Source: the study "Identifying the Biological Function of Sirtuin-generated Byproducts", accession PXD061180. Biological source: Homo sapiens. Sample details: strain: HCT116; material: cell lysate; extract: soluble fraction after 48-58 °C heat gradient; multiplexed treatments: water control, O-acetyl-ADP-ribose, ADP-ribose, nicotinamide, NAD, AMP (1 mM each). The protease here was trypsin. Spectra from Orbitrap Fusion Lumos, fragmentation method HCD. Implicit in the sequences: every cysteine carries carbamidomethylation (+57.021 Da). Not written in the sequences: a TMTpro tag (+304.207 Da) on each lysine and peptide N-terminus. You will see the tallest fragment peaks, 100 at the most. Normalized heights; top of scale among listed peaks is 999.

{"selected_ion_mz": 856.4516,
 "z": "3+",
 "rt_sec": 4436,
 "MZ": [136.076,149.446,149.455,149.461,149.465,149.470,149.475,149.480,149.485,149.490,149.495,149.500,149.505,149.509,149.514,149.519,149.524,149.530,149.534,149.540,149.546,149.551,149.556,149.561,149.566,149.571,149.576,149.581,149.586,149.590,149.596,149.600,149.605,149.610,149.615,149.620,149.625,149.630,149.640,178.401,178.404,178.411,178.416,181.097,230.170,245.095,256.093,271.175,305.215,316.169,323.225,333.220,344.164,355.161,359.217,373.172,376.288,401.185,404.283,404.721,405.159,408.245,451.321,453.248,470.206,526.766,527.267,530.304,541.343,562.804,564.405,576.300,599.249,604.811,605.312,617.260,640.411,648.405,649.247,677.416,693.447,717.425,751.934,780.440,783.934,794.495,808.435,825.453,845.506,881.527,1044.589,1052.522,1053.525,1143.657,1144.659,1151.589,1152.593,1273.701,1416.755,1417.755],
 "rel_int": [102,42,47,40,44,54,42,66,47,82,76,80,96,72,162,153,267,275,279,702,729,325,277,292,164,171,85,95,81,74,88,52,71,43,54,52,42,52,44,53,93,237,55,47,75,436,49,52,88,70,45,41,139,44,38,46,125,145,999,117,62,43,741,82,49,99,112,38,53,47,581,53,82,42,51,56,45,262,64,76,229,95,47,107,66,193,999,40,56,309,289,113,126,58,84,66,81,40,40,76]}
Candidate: VPFCPM(ox)VGSEVYSTEIK
ID confidence: 99%
Competing matches: none close
Molecular formula: C103[13C]14H185N21[15N]4O34S2 | Monoisotopic mass: 2566.3308 Da | Explained intensity: 42% | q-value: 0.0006 | Protein match: RuvB-like 1 (RUVBL1, Q9Y265) | Organism: Homo sapiens | Residues the ladder does not order: P2-F3, P5-M6, G8-E10
Fragment assignments:
Imm-Y: 136.076
cleaved tag: 305.215
int PM(ox)V: 344.164
int VGSE: 373.172
a1: 376.288
int PM(ox)VG: 401.185
b1: 404.283
int PFC: 405.159
y1: 451.321
y2: 564.405
int PM(ox)VGSE: 617.260
b3: 648.405
int PFCPM(ox): 649.247
y3: 693.447
a4: 780.440
y4: 794.495
b4: 808.435
y5: 881.527
y6: 1044.589
b6: 1052.522
b6 13C: 1053.525
y7: 1143.657
b7: 1151.589
b7 13C: 1152.593
y10: 1416.755